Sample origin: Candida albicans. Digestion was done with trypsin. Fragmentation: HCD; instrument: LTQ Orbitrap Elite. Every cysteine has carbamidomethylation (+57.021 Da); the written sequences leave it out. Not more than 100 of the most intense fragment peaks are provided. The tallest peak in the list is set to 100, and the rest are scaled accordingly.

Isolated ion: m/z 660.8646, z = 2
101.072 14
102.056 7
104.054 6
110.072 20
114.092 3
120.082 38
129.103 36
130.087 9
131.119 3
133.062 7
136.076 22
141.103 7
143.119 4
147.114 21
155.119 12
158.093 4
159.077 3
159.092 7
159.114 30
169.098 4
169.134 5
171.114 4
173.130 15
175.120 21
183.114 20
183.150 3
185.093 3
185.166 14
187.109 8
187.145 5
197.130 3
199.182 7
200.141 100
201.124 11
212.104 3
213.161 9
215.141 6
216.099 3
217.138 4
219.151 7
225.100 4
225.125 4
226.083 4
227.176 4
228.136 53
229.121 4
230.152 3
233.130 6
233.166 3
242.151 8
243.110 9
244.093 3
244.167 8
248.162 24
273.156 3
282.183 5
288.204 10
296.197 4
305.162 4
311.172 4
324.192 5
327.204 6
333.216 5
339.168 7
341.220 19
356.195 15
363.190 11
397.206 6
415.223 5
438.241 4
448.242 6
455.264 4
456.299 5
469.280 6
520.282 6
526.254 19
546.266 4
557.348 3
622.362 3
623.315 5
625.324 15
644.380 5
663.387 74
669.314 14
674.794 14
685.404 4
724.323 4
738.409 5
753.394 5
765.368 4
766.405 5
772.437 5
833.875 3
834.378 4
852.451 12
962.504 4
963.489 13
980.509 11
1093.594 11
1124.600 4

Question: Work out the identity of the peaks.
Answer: imm Q = 101.072, y1-H2O = 129.103, y1-NH3 = 130.087, imm Y = 136.076, y1 = 147.114, a2 = 200.141, b2 = 228.136, y2-H2O = 230.152, y2 = 248.162, b3-NH3 = 324.192, int(NIV) = 327.204, b3 = 341.220, int(IQN) = 356.195, y3 = 363.190, int(QNIV) = 455.264, b4 = 469.280, y4 = 526.254, y5 = 625.324, y6 = 738.409, y7 = 852.451, y8-H2O = 962.504, y8-NH3 = 963.489, y8 = 980.509, y9 = 1093.594

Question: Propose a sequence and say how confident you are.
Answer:
1) NLIQNIVYDTK, 99%

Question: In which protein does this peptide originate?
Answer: Uncharacterized protein (CAALFM_C303820CA, A0A1D8PJS8), residues 330 to 340.

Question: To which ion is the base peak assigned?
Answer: The ion a2 gives the peak at m/z 200.141; it corresponds to the first 2 residues (NL), charge 1+, minus CO.

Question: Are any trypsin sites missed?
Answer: The peptide contains none.

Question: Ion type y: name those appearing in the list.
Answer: y1, y2, y3, y4, y5, y6, y7, y8 and y9.